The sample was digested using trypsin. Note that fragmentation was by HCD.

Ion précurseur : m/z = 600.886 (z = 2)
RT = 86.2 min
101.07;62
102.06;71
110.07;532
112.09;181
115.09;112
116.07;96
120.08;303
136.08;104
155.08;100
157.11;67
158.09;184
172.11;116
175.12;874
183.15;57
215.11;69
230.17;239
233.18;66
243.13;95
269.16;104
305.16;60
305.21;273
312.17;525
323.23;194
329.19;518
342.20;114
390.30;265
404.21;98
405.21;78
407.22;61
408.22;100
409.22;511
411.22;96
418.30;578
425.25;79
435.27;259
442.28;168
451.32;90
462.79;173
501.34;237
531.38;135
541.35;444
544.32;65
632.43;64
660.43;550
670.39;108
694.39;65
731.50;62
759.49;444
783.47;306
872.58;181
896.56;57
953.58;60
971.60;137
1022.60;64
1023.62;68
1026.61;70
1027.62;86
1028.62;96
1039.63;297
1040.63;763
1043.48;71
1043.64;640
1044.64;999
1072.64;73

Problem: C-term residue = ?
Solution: That is arginine (R).

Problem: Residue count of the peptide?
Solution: The peptide has 8 residues.

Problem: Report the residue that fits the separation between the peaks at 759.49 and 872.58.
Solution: Gap of 113.09 observed, consistent with residue mass 113.08 for leucine or isoleucine (L/I).

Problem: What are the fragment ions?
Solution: 175.12: y1, 329.19: y3, 442.28: y4, 541.35: y5, 670.39: y6, 783.47: y7, 418.30: b1, 531.38: b2, 660.43: b3, 759.49: b4, 872.58: b5, 157.11: y1-H2O, 158.09: y1-NH3, 215.11: y2-NH3, 312.17: y3-NH3, 425.25: y4-NH3, 390.30: a1, 632.43: a3, 731.50: a4, 342.20: int(LEV), 102.06: imm E, 112.09: imm R-NH3, 305.21: whole tag

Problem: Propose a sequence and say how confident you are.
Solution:
1. (+304.21)-ILEVLPGR: near certain